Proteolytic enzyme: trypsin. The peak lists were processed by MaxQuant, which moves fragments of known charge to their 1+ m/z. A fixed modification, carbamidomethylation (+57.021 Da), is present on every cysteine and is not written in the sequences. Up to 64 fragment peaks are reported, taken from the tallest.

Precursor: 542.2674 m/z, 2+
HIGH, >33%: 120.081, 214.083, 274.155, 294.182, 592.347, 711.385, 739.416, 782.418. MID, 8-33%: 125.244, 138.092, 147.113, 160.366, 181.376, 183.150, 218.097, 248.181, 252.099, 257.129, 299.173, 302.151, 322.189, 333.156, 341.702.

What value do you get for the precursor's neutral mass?
1082.520 Da, where the mass equals 2 times (m/z − 1.00728).

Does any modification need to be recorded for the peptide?
Yes, list acetylation on the N-terminus.

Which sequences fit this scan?
[+42.0106]-GNMFANLFK
Estimated confidence: 0.99
Not ruled out: nothing close

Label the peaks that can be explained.
120.08 is imm F; 147.11 is y1; 214.08 is b2; 294.18 is y2; 299.17 is int. ANL; 333.16 is int. FAN; 592.35 is y5; 739.42 is y6

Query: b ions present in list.
b2.

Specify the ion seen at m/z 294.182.
Ion y2 is the peak at m/z 294.182: the last 2 residues (FK), charge 1+.

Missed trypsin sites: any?
No site was missed.

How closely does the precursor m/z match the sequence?
Theory gives m/z 542.2682; the error is then -1.5 ppm.